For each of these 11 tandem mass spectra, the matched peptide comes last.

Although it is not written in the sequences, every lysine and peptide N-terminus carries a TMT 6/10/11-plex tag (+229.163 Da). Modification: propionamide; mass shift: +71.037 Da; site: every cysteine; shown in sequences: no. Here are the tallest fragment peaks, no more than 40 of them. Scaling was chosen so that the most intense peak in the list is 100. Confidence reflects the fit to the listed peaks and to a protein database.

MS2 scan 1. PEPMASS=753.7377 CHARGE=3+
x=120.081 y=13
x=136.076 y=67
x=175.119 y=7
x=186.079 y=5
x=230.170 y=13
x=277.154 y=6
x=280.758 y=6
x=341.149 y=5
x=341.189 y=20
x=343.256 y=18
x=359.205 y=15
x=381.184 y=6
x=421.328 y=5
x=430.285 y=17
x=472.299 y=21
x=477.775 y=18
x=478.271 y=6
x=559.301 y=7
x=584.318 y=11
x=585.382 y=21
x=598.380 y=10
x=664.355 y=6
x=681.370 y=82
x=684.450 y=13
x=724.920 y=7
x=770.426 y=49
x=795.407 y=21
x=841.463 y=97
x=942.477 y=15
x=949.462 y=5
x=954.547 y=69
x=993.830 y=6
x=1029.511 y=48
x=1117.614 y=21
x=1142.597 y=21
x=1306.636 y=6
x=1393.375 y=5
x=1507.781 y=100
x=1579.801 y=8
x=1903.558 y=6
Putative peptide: SLPAGDALYLSFNPPQPSR
Est. probability: 98%
Modified residues: only the fixed ones
Monoisotopic mass: 2258.1898 Da
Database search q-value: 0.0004
Protein's organism: Mus musculus
Precursor neutral mass: 2258.191 Da
Matched peaks:
y1: 175.119
y3: 359.205
y5: 584.318
y6: 681.370
y6 2+: 341.189
y7: 795.407
y8: 942.477
y9: 1029.511
y10: 1142.597
b2: 430.285
b4: 598.380
b6: 770.426
b7: 841.463
b8: 954.547
b9: 1117.614
int LY: 277.154
int PAGD: 341.149
F immonium: 120.081
Y immonium: 136.076
tag ion: 230.170

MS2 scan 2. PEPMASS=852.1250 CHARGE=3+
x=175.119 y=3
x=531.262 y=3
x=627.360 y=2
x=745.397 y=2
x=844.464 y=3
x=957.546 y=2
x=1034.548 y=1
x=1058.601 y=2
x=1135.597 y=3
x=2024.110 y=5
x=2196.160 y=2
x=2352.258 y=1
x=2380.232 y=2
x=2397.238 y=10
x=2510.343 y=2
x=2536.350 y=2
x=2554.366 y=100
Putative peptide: EGDTLVLTCAVTGNPRPNQIR
Est. probability: 90%
Modified residues: only the fixed ones
Monoisotopic mass: 2553.3536 Da
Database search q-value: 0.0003
Protein's organism: Mus musculus
Precursor neutral mass: 2553.353 Da
Matched peaks:
y1: 175.119
y5: 627.360
y18: 2024.110
y20: 2196.160
b3: 531.262
b5: 745.397
b6: 844.464
b7: 957.546
b8: 1058.601
y9-NH3: 1034.548
y10-NH3: 1135.597
p: 2554.366

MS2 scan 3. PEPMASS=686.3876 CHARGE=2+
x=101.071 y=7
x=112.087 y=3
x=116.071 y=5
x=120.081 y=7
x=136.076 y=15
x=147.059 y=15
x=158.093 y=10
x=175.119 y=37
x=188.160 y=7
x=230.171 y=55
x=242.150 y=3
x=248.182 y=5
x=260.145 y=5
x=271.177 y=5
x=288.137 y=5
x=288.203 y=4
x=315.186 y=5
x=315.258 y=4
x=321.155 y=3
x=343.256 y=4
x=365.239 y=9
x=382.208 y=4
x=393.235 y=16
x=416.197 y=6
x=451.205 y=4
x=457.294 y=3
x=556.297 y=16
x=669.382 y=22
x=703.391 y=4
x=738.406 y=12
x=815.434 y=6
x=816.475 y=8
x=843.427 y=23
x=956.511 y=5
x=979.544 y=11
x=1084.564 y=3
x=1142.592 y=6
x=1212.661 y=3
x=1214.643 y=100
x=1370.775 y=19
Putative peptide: YYLCLQLR
Est. probability: 99%
Modified residues: only the fixed ones
Monoisotopic mass: 1370.7583 Da
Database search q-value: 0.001
Precursor neutral mass: 1370.761 Da
Matched peaks:
y1: 175.119
y2: 288.203
y5: 703.391
y6: 816.475
y7: 979.544
b1: 393.235
b2: 556.297
b3: 669.382
b4: 843.427
b5: 956.511
b6: 1084.564
y1-NH3: 158.093
y2-NH3: 271.177
a1: 365.239
a4: 815.434
int CLQ: 416.197
Q immonium: 101.071
R-NH3 immonium: 112.087
Y immonium: 136.076
tag ion: 230.171

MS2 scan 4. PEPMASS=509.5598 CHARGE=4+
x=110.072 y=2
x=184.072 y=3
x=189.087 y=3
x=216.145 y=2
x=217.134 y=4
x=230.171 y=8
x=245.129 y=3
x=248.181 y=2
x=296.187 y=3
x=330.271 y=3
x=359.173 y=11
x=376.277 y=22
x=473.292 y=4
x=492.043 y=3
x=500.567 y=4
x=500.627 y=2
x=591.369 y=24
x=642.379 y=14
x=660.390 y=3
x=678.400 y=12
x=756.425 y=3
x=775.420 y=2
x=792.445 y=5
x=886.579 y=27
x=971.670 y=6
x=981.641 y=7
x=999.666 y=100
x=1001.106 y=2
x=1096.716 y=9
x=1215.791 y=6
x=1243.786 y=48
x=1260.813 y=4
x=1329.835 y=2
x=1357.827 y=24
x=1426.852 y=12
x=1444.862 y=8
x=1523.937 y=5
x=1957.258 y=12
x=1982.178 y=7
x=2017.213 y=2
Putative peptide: KVAEIPFNSTNK
Est. probability: 99%
Modified residues: only the fixed ones
Monoisotopic mass: 2034.2082 Da
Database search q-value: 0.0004
Precursor neutral mass: 2034.210 Da
Matched peaks:
y1: 376.277
y3: 591.369
y3 2+: 296.187
y4: 678.400
y5: 792.445
b4: 886.579
b5: 999.666
b6: 1096.716
b7: 1243.786
b8: 1357.827
b9: 1444.862
y2-NH3: 473.292
y4-H2O: 660.390
y5-NH3: 775.420
b9-H2O: 1426.852
a5: 971.670
a7: 1215.791
a8: 1329.835
int ST: 189.087
int PF-CO: 217.134
int PF: 245.129
int PFN: 359.173
tag ion: 230.171

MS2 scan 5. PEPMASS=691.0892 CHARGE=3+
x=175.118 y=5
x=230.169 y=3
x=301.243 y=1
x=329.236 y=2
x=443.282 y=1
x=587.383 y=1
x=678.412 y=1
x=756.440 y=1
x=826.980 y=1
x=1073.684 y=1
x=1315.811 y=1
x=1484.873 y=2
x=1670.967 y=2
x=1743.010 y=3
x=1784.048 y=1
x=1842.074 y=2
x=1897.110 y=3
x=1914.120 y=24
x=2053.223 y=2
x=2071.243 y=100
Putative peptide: VNLAELEKEVSILR
Est. probability: 99%
Modified residues: only the fixed ones
Monoisotopic mass: 2070.2454 Da
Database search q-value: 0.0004
Protein's organism: Mus musculus
Precursor neutral mass: 2070.246 Da
Matched peaks:
y1: 175.118
y5: 587.383
y7: 1073.684
y9: 1315.811
y13: 1743.010
b1: 329.236
b2: 443.282
b5: 756.440
b8 2+: 678.412
b9: 1484.873
b11: 1670.967
b12: 1784.048
b13: 1897.110
b11-H2O 2+: 826.980
a1: 301.243
p: 2071.243
tag ion: 230.169

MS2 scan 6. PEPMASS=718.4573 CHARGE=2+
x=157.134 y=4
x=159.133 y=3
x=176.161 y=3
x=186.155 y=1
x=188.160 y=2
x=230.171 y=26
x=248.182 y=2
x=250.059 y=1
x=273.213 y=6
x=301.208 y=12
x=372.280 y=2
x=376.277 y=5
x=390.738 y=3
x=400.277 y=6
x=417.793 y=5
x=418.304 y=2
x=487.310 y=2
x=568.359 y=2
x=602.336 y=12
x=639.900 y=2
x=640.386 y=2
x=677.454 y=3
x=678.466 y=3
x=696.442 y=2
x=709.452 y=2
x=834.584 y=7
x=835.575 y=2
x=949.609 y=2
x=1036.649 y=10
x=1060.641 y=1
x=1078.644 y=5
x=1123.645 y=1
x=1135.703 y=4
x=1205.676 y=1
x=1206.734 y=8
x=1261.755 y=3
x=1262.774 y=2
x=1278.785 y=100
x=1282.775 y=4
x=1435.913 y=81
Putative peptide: AVSDTKK
Est. probability: 99%
Modified residues: only the fixed ones
Monoisotopic mass: 1434.9015 Da
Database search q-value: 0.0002
Precursor neutral mass: 1434.900 Da
Matched peaks:
y1: 376.277
y3: 834.584
y4: 949.609
y5: 1036.649
y6: 1135.703
y6 2+: 568.359
b1: 301.208
b2: 400.277
b3: 487.310
b4: 602.336
b6: 1060.641
a1: 273.213
a2: 372.280
p-H2O 2+: 709.452
p: 1435.913
tag ion: 230.171

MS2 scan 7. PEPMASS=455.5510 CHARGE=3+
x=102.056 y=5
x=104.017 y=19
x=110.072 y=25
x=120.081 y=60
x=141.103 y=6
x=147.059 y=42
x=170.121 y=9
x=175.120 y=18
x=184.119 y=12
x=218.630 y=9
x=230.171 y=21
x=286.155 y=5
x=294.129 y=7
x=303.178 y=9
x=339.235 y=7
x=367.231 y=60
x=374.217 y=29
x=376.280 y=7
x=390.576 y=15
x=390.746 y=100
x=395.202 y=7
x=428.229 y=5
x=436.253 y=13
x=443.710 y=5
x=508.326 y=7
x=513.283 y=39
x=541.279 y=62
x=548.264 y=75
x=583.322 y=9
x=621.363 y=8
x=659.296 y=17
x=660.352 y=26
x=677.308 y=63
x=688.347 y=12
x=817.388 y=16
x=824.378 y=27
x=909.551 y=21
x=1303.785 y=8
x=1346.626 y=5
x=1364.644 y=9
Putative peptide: HCFECAQR
Est. probability: 99%
Modified residues: only the fixed ones
Monoisotopic mass: 1363.6328 Da
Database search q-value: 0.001
Protein's organism: Mus musculus
Precursor neutral mass: 1363.631 Da
Matched peaks:
y1: 175.120
y2: 303.178
y3: 374.217
y4: 548.264
y5: 677.308
y6: 824.378
b1: 367.231
b1 2+: 184.119
b2: 541.279
b3: 688.347
b4: 817.388
y2-NH3: 286.155
y5-H2O: 659.296
a1: 339.235
a2: 513.283
a3: 660.352
p: 1364.644
E immonium: 102.056
H immonium: 110.072
F immonium: 120.081
tag ion: 230.171

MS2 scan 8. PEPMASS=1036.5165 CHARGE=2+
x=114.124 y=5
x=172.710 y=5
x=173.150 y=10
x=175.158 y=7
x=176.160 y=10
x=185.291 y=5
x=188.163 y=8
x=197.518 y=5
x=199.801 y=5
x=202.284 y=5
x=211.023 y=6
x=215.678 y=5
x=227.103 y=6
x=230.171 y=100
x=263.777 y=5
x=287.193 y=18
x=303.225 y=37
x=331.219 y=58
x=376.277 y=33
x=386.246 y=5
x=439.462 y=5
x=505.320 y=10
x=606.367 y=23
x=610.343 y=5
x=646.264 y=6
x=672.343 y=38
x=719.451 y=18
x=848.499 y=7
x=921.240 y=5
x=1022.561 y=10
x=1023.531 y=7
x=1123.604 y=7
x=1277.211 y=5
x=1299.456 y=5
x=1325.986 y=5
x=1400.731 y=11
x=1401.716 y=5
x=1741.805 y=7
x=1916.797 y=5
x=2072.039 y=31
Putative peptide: TPEDGGYTCEITEK
Est. probability: 99%
Modified residues: only the fixed ones
Monoisotopic mass: 2071.0185 Da
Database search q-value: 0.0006
Protein's organism: Mus musculus
Precursor neutral mass: 2071.018 Da
Matched peaks:
y1: 376.277
y2: 505.320
y3: 606.367
y4: 719.451
y5: 848.499
y13: 1741.805
b1: 331.219
b4: 672.343
a1: 303.225
p: 2072.039
int PE: 227.103
tag ion: 230.171

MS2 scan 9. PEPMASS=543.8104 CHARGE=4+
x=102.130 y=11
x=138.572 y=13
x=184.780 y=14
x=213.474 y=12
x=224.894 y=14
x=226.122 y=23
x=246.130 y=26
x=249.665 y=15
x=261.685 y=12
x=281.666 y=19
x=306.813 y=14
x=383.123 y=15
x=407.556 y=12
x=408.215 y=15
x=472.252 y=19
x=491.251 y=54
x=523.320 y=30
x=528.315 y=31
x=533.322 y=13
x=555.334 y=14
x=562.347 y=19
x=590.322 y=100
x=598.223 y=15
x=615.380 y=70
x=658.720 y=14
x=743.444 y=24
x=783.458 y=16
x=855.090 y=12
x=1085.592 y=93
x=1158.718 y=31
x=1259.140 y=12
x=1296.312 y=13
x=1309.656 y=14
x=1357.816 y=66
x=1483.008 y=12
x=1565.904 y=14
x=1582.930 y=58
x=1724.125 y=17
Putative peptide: NM(+15.99)VPQQALVIRDGEK
Est. probability: 99%
Modified residues: oxidation on M2
Monoisotopic mass: 2171.2138 Da
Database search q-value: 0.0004
Protein's organism: Mus musculus
Precursor neutral mass: 2171.212 Da
Matched peaks:
y3: 562.347
y7 2+: 523.320
y8: 1158.718
y9 2+: 615.380
y10: 1357.816
y11 2+: 743.444
y12: 1582.930
y12 3+: 528.315
b2: 491.251
b3: 590.322
y12-NH3: 1565.904
y12-NH3 2+: 783.458
int PQ: 226.122

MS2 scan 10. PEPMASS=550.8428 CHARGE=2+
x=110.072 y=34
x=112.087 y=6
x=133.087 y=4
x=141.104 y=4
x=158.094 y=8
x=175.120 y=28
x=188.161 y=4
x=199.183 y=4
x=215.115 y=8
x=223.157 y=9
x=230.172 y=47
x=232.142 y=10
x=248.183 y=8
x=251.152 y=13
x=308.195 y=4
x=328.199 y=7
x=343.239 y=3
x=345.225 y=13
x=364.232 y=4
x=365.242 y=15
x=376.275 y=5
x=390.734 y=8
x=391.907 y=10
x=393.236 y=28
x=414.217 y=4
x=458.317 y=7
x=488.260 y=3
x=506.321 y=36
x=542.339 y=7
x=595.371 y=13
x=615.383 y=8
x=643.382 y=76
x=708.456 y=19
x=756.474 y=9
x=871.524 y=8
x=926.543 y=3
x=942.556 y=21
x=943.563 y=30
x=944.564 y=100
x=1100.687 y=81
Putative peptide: YIHILGR
Est. probability: 99%
Modified residues: only the fixed ones
Monoisotopic mass: 1099.6705 Da
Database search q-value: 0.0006
Protein's organism: Mus musculus
Precursor neutral mass: 1099.671 Da
Matched peaks:
y1: 175.120
y2: 232.142
y3: 345.225
y5: 595.371
y6: 708.456
b1: 393.236
b2: 506.321
b3: 643.382
y1-NH3: 158.094
y2-NH3: 215.115
y3-NH3: 328.199
a1: 365.242
a3: 615.383
p-NH3 2+: 542.339
p: 1100.687
int IH-CO: 223.157
int IH: 251.152
H immonium: 110.072
R-NH3 immonium: 112.087
tag ion: 230.172

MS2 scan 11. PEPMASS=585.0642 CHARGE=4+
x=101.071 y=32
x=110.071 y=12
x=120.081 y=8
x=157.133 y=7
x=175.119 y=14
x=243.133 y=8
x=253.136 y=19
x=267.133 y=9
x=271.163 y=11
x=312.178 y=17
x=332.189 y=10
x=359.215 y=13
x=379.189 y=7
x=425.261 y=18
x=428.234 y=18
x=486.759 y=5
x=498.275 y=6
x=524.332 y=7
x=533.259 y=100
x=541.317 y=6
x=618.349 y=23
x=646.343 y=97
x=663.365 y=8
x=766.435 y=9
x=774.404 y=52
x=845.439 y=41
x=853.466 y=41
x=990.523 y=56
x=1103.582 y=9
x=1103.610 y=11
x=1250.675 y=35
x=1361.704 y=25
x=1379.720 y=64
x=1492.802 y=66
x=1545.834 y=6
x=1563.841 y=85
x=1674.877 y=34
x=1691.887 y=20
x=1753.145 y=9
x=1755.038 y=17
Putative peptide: ECLQALEFLHSNQVIHR
Est. probability: 99%
Modified residues: only the fixed ones
Monoisotopic mass: 2336.2262 Da
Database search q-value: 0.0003
Protein's organism: Mus musculus
Precursor neutral mass: 2336.228 Da
Matched peaks:
y1: 175.119
y2: 312.178
y3: 425.261
y4: 524.332
y6: 766.435
y7: 853.466
y8: 990.523
y9: 1103.610
y10: 1250.675
y11: 1379.720
y12: 1492.802
y12 3+: 498.275
y13: 1563.841
y14: 1691.887
b1: 359.215
b2: 533.259
b3: 646.343
b4: 774.404
b5: 845.439
y8-H2O 2+: 486.759
y11-H2O: 1361.704
y13-H2O: 1545.834
y14-NH3: 1674.877
a3: 618.349
int LE: 243.133
Q immonium: 101.071
H immonium: 110.071
F immonium: 120.081

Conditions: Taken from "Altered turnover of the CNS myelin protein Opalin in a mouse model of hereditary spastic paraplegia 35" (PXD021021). Organism(s): Mus musculus. Proteins were cut into peptides with trypsin. Which instrument? LTQ Orbitrap Velos. Fragments with a clear isotope pattern were recalculated as singly charged ions.